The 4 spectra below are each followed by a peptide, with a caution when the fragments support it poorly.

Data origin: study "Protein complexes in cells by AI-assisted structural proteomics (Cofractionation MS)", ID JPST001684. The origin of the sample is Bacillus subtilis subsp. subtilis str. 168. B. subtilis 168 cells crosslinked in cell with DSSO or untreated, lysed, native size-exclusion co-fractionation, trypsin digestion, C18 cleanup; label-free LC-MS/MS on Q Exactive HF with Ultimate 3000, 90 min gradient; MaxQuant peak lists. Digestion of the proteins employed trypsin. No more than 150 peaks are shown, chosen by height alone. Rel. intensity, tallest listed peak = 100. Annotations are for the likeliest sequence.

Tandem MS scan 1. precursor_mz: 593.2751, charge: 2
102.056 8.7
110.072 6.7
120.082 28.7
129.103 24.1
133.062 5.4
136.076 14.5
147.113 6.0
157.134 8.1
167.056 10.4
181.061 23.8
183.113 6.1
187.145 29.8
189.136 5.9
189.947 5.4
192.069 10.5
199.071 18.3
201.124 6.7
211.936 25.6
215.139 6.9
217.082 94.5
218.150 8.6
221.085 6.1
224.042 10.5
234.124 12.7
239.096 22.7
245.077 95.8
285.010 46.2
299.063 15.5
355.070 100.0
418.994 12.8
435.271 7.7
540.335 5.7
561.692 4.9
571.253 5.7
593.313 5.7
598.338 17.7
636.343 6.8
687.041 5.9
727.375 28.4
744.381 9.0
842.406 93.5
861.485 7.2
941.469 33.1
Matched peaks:
  189.136 y1 +R(+14.02)
  435.271 y3 +FV
  598.338 y4 +Y
  727.375 y5 +E
  842.406 y6 +D
  941.469 y7 +V
  245.077 b2 +DE
  217.082 a2
  102.056 imm(E)
  120.082 imm(F)
  136.076 imm(Y)
Hits:
#1 DEVDEYFVR(+14.02)	0.90
Modifications: methylation on R9
Mass error: +0.6 ppm
From protein: Glucose-6-phosphate 1-dehydrogenase (zwf, P54547)

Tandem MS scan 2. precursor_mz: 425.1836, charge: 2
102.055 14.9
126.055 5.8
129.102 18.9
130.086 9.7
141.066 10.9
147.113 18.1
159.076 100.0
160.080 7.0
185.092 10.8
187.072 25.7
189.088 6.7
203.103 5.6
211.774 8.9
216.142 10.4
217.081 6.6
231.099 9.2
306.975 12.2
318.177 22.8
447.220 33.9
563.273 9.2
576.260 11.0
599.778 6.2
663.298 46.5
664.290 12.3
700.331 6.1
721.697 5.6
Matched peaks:
  318.177 y2 +E(+14.02)R
  447.220 y3 +E
  576.260 y4 +E
  663.298 y5 +S
  187.072 b2 +DA
  159.076 a2
  189.088 int. SE-CO
  217.081 int. SE
  102.055 imm(E)
  160.080 a2 isotope
Hits:
#1 DASEEE(+14.02)R	0.80
#2 DASEEER(+14.02)	0.05
The fragments leave the site open.
From protein: Bifunctional protein GlmU (glmU, P14192)

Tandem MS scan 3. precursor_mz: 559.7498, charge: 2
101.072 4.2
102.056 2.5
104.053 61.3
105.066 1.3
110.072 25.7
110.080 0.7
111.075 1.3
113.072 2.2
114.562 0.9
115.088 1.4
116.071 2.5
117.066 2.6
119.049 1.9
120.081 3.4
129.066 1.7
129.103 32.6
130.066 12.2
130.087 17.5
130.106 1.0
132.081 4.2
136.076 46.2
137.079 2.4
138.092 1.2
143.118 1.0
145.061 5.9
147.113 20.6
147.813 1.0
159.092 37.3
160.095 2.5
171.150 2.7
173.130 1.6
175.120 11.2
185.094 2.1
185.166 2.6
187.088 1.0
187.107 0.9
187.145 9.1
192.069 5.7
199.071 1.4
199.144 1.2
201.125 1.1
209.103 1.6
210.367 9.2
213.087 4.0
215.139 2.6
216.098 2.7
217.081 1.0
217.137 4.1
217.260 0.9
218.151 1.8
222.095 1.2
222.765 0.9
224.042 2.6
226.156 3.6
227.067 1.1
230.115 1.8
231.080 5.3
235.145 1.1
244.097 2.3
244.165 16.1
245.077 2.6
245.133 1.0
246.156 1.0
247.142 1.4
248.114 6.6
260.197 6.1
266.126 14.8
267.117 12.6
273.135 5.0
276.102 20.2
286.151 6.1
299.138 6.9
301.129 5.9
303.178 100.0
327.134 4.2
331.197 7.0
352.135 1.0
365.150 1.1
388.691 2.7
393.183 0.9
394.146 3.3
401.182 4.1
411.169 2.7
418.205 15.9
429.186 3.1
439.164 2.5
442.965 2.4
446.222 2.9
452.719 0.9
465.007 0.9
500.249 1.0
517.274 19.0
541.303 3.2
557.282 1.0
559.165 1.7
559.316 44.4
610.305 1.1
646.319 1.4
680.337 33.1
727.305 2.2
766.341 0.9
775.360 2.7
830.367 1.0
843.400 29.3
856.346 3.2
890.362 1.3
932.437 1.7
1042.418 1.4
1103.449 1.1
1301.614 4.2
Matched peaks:
  175.120 y1 +R
  303.178 y2 +Q
  418.205 y3 +N(+0.98)
  517.274 y4 +V
  680.337 y5 +Y
  843.400 y6 +Y
  145.061 b2 +SG
  276.102 b3 +M
  439.164 b4 +Y
  286.151 y2-NH3
  401.182 y3-NH3
  500.249 y4-NH3
  117.066 a2
  411.169 a4
  299.138 int. YY-CO
  327.134 int. YY
  352.135 int. GMY
  101.072 imm(Q)
  104.053 imm(M)
  136.076 imm(Y)
  137.079 imm(Y) isotope
Hits:
#1 SGMYYVN(+0.98)QR	0.99
Modifications: deamidation on N7
Mass error: -1.1 ppm
From protein: Small ribosomal subunit protein uS2 (rpsB, P21464)

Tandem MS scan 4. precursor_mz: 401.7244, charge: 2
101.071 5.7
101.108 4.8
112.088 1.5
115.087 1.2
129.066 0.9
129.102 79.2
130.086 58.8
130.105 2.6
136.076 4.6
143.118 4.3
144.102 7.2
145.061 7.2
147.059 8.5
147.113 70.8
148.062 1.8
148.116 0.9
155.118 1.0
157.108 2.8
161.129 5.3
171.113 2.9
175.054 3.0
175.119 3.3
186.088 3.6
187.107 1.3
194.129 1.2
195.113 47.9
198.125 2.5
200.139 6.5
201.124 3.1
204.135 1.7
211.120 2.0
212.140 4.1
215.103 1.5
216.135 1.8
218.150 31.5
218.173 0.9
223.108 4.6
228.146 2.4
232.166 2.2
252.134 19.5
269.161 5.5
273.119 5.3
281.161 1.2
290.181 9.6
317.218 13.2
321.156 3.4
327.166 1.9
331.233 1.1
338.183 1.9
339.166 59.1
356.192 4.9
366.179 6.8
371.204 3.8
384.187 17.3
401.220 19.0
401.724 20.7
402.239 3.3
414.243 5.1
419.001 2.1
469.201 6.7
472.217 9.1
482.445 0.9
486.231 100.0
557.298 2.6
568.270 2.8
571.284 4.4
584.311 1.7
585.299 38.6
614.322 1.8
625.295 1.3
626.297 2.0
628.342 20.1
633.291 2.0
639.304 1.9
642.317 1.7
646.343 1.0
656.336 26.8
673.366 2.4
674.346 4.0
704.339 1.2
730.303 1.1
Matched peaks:
  147.113 y1 +K
  218.150 y2 +A
  317.218 y3 +V
  646.343 y6 +AE(+14.02)D
  228.146 b2 +RA
  371.204 b3 +E(+14.02)
  486.231 b4 +D
  585.299 b5 +V
  656.336 b6 +A
  129.102 y1-H2O
  130.086 y1-NH3
  200.139 y2-H2O
  201.124 y2-NH3
  557.298 y5-H2O
  211.120 b2-NH3
  469.201 b4-NH3
  568.270 b5-NH3
  639.304 b6-NH3
  628.342 a6
  401.724 parent^2+
  143.118 int. VA-CO
  171.113 int. VA
  187.107 int. AE(+14.02)-CO
  215.103 int. AE(+14.02)
  101.108 imm(K)
  112.088 imm(R-NH3)
  130.105 y1-H2O isotope
  148.116 y1 isotope
Hits:
#1 RAE(+14.02)DVAK	0.85
Modifications: methylation on E3
Mass error: -0.3 ppm
From protein: Small ribosomal subunit protein uS5 (rpsE, P21467)